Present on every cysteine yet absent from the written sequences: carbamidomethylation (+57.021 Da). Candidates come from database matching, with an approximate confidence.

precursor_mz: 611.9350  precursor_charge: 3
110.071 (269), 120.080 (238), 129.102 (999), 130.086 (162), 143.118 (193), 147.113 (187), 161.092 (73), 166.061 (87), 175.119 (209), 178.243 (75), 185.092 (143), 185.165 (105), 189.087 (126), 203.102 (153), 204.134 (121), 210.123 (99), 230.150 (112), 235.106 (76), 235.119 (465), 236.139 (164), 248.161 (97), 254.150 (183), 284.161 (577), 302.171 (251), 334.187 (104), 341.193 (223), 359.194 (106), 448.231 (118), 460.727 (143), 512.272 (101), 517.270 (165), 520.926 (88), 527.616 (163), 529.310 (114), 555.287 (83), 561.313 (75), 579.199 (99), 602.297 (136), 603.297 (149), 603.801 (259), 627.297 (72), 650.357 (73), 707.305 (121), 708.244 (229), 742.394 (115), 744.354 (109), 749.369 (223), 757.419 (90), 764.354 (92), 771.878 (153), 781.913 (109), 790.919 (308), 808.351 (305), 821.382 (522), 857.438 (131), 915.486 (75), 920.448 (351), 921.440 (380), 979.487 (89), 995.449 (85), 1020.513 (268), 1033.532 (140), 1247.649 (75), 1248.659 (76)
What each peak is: 147.113 y1 +K, 650.357 y5, 979.487 y9, 579.199 b4, 708.244 b5 +E, 129.102 y1-H2O, 130.086 y1-NH3, 757.419 y7-CH4SO, 915.486 y9-CH4SO, 120.080 imm(F)
Best match: RM[Oxidation]CDEFSAGNDLM[Oxidation]KK
How sure: 90%
Modified residues: oxidation on M2 and oxidation on M13 | Error: -1.3 ppm | Explained intensity: 20% | Backbone bonds with an ion: 5 of 14 | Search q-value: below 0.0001 | Measured neutral mass: 1832.783 Da | Residues whose order the peaks leave open: R1-D4, S7-N10, D11-K14
Probably mixed in: TTVLTSNM[Oxidation]PDK (2+), giving 203.102 b2, 302.171 b3, 359.194 y3, 707.305 y6, 808.351 y7, 921.440 y8

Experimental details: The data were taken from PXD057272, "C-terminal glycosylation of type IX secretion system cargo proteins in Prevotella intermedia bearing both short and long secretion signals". The analysed material came from Prevotella intermedia ATCC 25611 = DSM 20706. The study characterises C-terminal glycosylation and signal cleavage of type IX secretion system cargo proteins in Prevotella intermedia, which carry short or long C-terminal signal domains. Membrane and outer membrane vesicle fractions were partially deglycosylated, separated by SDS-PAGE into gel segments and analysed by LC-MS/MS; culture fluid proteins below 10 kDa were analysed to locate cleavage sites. The protease used was trypsin. Instrument for these spectra: Orbitrap Fusion Lumos.